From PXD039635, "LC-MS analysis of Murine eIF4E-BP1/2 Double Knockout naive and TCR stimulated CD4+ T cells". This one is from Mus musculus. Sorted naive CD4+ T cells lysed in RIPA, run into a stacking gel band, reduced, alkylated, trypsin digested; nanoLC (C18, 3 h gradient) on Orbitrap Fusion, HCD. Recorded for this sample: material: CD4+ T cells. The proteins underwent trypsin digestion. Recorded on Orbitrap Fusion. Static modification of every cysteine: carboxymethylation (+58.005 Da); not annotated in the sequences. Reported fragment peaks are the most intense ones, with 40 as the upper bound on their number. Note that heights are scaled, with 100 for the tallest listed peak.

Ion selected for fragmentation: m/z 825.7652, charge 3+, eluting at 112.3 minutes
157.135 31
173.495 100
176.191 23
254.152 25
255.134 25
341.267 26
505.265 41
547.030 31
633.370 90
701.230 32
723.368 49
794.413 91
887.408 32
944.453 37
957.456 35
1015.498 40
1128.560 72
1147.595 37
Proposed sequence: LALLQDECLALQAQIAAFTEQK
Est. probability: 60%
Alternatives: something else [40%]
Neutral mass: 2474.274 Da
Fragment annotation:
157.135 a2
505.265 y4
723.368 y6
794.413 y7
944.453 b8
1128.560 b10